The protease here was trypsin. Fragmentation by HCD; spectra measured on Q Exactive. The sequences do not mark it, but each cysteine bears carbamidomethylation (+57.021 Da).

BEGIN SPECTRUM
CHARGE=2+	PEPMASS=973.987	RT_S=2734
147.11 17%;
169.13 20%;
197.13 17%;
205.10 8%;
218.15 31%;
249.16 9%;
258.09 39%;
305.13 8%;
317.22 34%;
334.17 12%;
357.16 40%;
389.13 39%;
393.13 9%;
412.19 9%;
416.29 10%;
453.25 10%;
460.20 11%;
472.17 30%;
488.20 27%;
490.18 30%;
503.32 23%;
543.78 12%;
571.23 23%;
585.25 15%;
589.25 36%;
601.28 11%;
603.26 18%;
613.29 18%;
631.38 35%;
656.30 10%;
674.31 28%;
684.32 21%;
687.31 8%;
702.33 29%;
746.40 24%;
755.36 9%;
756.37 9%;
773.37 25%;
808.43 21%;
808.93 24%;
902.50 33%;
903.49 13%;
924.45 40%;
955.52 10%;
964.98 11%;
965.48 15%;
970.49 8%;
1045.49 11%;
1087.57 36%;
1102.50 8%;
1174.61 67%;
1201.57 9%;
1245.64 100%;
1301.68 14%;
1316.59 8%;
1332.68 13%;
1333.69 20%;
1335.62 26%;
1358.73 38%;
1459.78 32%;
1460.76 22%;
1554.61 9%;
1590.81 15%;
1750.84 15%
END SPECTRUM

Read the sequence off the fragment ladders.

The 2+ precursor ion, m/z 973.987, has neutral mass 1945.959 Da.

y-ion series, C-terminus onward, starting at 19.018 (water plus a proton):
y1 147.11: +128.09 = K
y2 218.15: +71.04 = A
y3 317.22: +99.07 = V
y4 416.29: +99.07 = V
y5 503.32: +87.03 = S
y? 631.38: +128.06 = a gap, perhaps Q, or A + G
y? 746.40: +115.02 = D
y? 902.50: +156.10 = a gap, perhaps R, or G + V
y? 1087.57: +185.07 = a gap, perhaps A + N, or G + Q
y? 1174.61: +87.04 = S
y? 1245.64: +71.03 = A
y? 1358.73: +113.09 = L/I
y? 1459.78: +101.05 = T
y? 1590.81: +131.03 = M
y? 1750.84: +160.03 = C(+57.02)
Whole peptide (MH+) minus the last y ion: 196.13 = a gap, perhaps P + V

Reading the b ions from the N-terminus, with a proton (1.007) as the start:
b2 197.13: +196.12 = a gap, perhaps P + V
b3 357.16: +160.03 = C(+57.02)
b4 488.20: +131.04 = M
b5 589.25: +101.05 = T
b6 702.33: +113.08 = L/I
b7 773.37: +71.04 = A
b? 1045.49: +272.12 = an unassigned stretch
b? 1102.50: +57.01 = G
b? 1201.57: +99.07 = V
b? 1316.59: +115.02 = D

These singly charged ions give only part of the sequence: {196.12}CMTLAS{185.07}GVD{128.06}SVVAK. L stands for leucine or isoleucine, which have the same mass.

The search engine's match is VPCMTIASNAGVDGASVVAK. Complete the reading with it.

- VP: calculated 196.121, observed 196.12
- NA: calculated 185.080, observed 185.07
- GA: calculated 128.059, observed 128.06
Total: 1945.960 Da calculated, 1945.959 Da from the precursor.

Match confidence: 0.99
Labelled peaks:
mz,ion
147.11,y1 +K
218.15,y2 +A
317.22,y3 +V
416.29,y4 +V
503.32,y5 +S
631.38,y7 +GA
746.40,y8 +D
902.50,y10 +GV
1087.57,y12 +NA
1174.61,y13 +S
1245.64,y14 +A
1358.73,y15 +I
1459.78,y16 +T
1590.81,y17 +M
1750.84,y18 +C
924.45,y19^2 +P
197.13,b2 +VP
357.16,b3 +C
488.20,b4 +M
589.25,b5 +T
702.33,b6 +I
773.37,b7 +A
1045.49,b10 +SNA
1102.50,b11 +G
1201.57,b12 +V
1316.59,b13 +D
955.52,y11-H2O
571.23,b5-H2O
684.32,b6-H2O
755.36,b7-H2O
169.13,a2
460.20,a4
964.98,parent-H2O^2
965.48,parent-NH3^2
258.09,internal-PC
389.13,internal-PCM
393.13,internal-CMT
490.18,internal-PCMT
603.26,internal-PCMTI